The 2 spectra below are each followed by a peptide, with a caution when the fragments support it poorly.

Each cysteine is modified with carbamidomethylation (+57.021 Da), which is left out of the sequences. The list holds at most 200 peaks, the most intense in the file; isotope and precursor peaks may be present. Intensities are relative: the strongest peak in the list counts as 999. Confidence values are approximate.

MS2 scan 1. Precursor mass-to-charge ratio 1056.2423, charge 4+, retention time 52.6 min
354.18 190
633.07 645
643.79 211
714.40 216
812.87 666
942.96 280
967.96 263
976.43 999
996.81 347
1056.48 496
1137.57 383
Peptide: AVS(+79.97)PPHLDGPPSPRS(+79.97)PVIGSEVFLPNSNHVASGAGEAEER via the M+1 peak - less likely or AVS(+79.97)PPHLDGPPS(+79.97)PRSPVIGSEVFLPNSNHVASGAGEAEER via the M+1 peak - less likely or AVSPPHLDGPPS(+79.97)PRS(+79.97)PVIGSEVFLPNSNHVASGAGEAEER via the M+1 peak - less likely or AVS(+79.97)PPHLDGPPSPRSPVIGS(+79.97)EVFLPNSNHVASGAGEAEER via the M+1 peak - less likely
Too few site-determining ions to place the modification firmly.
Annotation under the best match:
812.87	y16^2
942.96	y18^2
976.43	y10
1137.57	b12-H3PO4

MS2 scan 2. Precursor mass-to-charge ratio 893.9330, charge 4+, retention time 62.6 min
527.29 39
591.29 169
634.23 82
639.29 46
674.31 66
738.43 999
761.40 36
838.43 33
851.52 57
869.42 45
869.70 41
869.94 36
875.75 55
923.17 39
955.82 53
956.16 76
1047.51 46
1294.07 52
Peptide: SS(+79.97)PQLDPLRKS(+79.97)PTMEQAVQTASAHLPAPAAVGR via the M+1 peak - less likely or SSPQLDPLRKS(+79.97)PTMEQAVQTAS(+79.97)AHLPAPAAVGR via the M+1 peak - less likely or SS(+79.97)PQLDPLRKSPTMEQAVQTAS(+79.97)AHLPAPAAVGR via the M+1 peak - less likely or SSPQLDPLRKS(+79.97)PTMEQAVQT(+79.97)ASAHLPAPAAVGR via the M+1 peak - less likely
Too few site-determining ions to place the modification firmly.
Annotation under the best match:
738.43	y8
851.52	y9

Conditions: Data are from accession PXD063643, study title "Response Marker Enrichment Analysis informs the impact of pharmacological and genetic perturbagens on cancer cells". The sample was taken from Homo sapiens. enzyme=trypsin. Instrument: Q Exactive.